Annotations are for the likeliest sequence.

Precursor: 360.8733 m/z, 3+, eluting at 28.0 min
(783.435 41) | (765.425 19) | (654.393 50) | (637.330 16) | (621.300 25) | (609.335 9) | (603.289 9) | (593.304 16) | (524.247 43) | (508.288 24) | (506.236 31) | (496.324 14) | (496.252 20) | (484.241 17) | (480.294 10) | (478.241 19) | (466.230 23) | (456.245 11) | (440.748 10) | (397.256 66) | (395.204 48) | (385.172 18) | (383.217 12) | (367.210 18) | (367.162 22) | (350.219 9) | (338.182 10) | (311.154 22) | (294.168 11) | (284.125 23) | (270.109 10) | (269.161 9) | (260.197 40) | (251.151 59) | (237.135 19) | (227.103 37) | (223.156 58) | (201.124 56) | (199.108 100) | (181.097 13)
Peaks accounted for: y2 at 260.197 | y3 at 397.256 | y4 at 496.324 | y6 at 654.393 | y7 at 783.435 | y8++ at 440.748 | y8+++ at 294.168 | b2 at 201.124 | b5 at 484.241 | y7-H2O at 765.425 | y7-H2O++ at 383.217 | b5-H2O at 466.230 | a5 at 456.245 | internal PEG at 284.125 | internal TVH at 338.182 | internal VHI at 350.219 | internal TPEG at 385.172 | internal GTVH at 395.204 | internal PEGTVH at 621.300
Best match: VTPEGTVHIK, probability 99%
Calculated monoisotopic mass: 1079.5975 Da | Precursor error: +0.5 ppm | Intensity explained: 47% | Cleavages seen: 7 of 9 | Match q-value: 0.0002 | Protein's organism: Chlorobaculum tepidum | Precursor neutral mass: 1079.598 Da | Residues the ladder does not order: V1-T2, I9-K10

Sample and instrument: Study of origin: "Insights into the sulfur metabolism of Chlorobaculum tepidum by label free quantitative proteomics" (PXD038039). The sample is from Chlorobaculum tepidum TLS. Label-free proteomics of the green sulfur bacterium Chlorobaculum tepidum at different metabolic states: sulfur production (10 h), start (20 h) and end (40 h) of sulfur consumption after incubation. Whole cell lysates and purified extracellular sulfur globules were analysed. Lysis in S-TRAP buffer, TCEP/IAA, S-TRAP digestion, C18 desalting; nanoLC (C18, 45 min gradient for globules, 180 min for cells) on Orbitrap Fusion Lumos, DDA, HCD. Conditions of this sample: material: extracellular sulfur globules; time: 20 hours post incubation. Digested with trypsin. Peptide fragmentation: HCD.